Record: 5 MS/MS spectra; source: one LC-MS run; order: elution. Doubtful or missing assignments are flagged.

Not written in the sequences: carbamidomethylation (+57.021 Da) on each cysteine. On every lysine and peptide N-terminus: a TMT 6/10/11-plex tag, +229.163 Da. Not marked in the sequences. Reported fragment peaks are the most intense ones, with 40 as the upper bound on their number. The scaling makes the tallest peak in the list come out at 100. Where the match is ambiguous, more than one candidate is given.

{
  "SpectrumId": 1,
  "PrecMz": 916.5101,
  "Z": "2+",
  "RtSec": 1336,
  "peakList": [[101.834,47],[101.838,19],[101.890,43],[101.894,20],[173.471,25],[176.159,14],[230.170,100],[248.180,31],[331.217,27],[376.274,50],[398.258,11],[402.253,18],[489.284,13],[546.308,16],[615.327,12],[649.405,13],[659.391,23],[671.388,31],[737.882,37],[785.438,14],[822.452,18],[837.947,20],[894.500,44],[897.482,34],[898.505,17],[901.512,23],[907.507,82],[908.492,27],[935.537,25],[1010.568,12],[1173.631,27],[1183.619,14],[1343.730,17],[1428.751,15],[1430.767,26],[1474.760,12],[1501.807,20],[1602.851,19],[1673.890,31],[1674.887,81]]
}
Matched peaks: 230.170: tag ion, 331.217: b1, 376.274: y1, 402.253: b2, 489.284: b3, 546.308: b4, 649.405: y4, 659.391: b5, 822.452: b6, 897.482: y6, 907.507: p-H2O++, 935.537: b7, 1010.568: y7, 1173.631: y8, 1183.619: b9, 1343.730: y10, 1430.767: y11, 1501.807: y12
ID: TASGIYLPESSVK with a sodium ion in place of a proton (+21.982 Da) (unlocalised)
Conf.: highly likely
Species: Chaetomium thermophilum | Observed mass: 1831.006 Da

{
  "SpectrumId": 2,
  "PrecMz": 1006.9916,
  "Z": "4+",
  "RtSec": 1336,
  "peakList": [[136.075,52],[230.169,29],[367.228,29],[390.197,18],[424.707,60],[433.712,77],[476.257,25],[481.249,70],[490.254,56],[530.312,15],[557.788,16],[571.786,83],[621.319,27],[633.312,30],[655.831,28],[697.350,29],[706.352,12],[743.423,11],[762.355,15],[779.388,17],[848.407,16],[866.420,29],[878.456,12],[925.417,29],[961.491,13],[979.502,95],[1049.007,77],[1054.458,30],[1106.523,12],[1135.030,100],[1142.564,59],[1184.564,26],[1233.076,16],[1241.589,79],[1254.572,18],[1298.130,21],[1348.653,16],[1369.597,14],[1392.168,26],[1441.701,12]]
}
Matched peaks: 136.075: immonium Y, 230.169: tag ion, 367.228: b1, 390.197: b5++, 424.707: b6-H2O++, 433.712: b6++, 481.249: b7-H2O++, 490.254: b7++, 530.312: int. GDK, 571.786: b8++, 621.319: b9++, 633.312: y5, 655.831: b10-H2O++, 706.352: b11-H2O++, 762.355: y6, 779.388: b5, 848.407: b6-H2O, 866.420: b6, 878.456: b14++, 925.417: y7, 979.502: b7, 1049.007: y16++, 1054.458: y8, 1106.523: y17++, 1135.030: y18++, 1142.564: b8, 1184.564: y19++, 1233.076: y20-NH3++, 1241.589: y20++, 1254.572: y10, 1298.130: y21++, 1348.653: y22++, 1369.597: y11, 1392.168: y23++, 1441.701: y24++
ID: HPEADSLYVSTINVGDKPGTDDTVEYEGQICR picked at isotope +1
Conf.: almost certain
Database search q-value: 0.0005 | Species: Chaetomium thermophilum | Observed mass: 4023.937 Da (M+1 peak)

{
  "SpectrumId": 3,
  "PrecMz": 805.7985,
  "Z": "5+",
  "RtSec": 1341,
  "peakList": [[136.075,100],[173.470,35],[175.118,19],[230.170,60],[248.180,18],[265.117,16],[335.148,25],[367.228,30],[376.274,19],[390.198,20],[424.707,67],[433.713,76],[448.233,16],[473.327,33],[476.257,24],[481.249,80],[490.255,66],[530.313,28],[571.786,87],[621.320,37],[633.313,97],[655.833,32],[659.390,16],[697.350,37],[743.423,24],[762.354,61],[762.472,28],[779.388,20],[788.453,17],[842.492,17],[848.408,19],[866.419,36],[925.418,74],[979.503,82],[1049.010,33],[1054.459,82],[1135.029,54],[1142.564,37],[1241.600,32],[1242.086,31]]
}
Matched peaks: 136.075: immonium Y, 175.118: y1, 230.170: tag ion, 335.148: y2, 367.228: b1, 390.198: b5++, 424.707: b6-H2O++, 433.713: b6++, 448.233: y3, 481.249: b7-H2O++, 490.255: b7++, 530.313: int. GDK, 571.786: b8++, 621.320: b9++, 633.313: y5, 655.833: b10-H2O++, 762.354: y6, 779.388: b5, 848.408: b6-H2O, 866.419: b6, 925.418: y7, 979.503: b7, 1049.010: y16++, 1054.459: y8, 1135.029: y18++, 1142.564: b8
ID: HPEADSLYVSTINVGDKPGTDDTVEYEGQICR picked at isotope +1
Conf.: highly likely
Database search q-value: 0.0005 | Species: Chaetomium thermophilum | Observed mass: 4023.956 Da (M+1 peak)

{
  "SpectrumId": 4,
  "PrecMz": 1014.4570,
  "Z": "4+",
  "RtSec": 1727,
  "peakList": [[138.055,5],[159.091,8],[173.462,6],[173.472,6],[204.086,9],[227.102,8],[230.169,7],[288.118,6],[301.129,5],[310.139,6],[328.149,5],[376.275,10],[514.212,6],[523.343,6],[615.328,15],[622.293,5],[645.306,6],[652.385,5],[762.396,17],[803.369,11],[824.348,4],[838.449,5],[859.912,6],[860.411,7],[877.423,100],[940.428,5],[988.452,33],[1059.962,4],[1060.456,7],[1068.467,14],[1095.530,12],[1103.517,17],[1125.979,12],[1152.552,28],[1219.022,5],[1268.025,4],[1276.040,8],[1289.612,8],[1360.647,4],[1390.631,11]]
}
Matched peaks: 159.091: immonium W, 227.102: int. PE, 230.169: tag ion, 288.118: int. ETG, 301.129: int. NW, 310.139: int. PET-H2O, 328.149: int. PET, 376.275: y1, 514.212: int. PETGE, 523.343: y2, 615.328: b4, 645.306: y9++, 652.385: y3, 762.396: b5, 803.369: y13++, 838.449: y5, 859.912: y14++, 860.411: y14++ iso1, 877.423: b6, 988.452: y16++, 1059.962: y17-NH3++, 1060.456: y17-NH3++ iso1, 1068.467: y17++, 1095.530: y7, 1103.517: b8, 1125.979: y18++, 1152.552: y8, 1219.022: y19++, 1276.040: y20++, 1289.612: y9, 1360.647: y10, 1390.631: b11
ID: EQGAFDPETGEINWDCPCLGGMAHGPCGEEFK picked at isotope +1
Conf.: almost certain
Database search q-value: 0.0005 | Species: Chaetomium thermophilum | Observed mass: 4053.799 Da (M+1 peak)

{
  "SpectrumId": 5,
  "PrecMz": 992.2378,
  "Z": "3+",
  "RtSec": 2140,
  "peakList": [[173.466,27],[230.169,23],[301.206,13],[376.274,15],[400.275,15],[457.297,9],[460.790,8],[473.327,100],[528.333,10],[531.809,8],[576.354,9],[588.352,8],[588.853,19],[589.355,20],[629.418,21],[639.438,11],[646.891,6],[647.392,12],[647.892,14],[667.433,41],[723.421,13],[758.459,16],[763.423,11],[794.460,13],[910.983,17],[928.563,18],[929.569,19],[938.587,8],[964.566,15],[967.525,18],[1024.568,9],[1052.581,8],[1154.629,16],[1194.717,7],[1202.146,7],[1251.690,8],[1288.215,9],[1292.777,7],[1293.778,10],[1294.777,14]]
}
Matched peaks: 230.169: tag ion, 301.206: b1, 376.274: y1, 400.275: b2, 457.297: b3, 473.327: y2, 629.418: y4, 639.438: a5, 667.433: b5, 758.459: y5, 928.563: y7, 929.569: y7 iso1, 1154.629: y20++, 1288.215: y23++, 1292.777: b12, 1293.778: b12 iso1, 1294.777: b12 iso2
ID: AVGPIPAGSTLVFETELIGIEGVPK with a sodium ion in place of a proton (+21.982 Da); the site is not settled
Conf.: about even
Observed mass: 2973.692 Da

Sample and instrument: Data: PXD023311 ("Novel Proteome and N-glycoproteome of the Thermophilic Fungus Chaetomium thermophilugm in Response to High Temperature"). Sample origin: Thermochaetoides thermophila. Recorded for this sample: strain: CGMCC 3.17990; material: mycelium; medium: CCM medium; time: 3 days growth; temperature: 30, 50 and 55 °C mixed in one TMT set; fraction: 8. Protein digestion was performed with trypsin. The spectra come from Q Exactive Plus, and fragmentation was by HCD.